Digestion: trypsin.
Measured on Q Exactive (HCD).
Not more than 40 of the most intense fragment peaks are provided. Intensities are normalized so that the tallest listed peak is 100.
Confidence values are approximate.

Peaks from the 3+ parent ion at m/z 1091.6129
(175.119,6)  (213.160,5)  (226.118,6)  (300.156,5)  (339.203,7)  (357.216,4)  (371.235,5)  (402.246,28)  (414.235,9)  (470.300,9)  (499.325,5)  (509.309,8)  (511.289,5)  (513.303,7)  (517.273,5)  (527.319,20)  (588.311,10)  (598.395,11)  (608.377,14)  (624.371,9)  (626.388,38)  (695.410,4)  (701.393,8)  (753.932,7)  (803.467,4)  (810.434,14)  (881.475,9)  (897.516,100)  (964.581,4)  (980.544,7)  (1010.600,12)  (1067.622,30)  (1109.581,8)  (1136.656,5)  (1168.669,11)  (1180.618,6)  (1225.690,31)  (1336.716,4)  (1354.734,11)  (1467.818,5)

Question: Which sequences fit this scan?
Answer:
* IVTGVGVPQITAIADAVEALEGTGIPVIADGGIR - 0.99

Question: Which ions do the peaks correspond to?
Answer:
175.119,y_1
213.160,b_2
226.118,int PQ
300.156,int IAD
339.203,int PQI
357.216,int VTGV
402.246,y_4
414.235,int QITA
470.300,b_5
499.325,a_6
509.309,b_6-18
511.289,int PQITA
517.273,y_5
527.319,b_6
588.311,y_6
598.395,a_7
608.377,b_7-18
624.371,int PQITAI
626.388,b_7
701.393,y_7
897.516,y_9
964.581,b_10
1010.600,y_10
1067.622,y_11
1168.669,y_12
1225.690,y_13
1336.716,y_14-18
1354.734,y_14
1467.818,y_15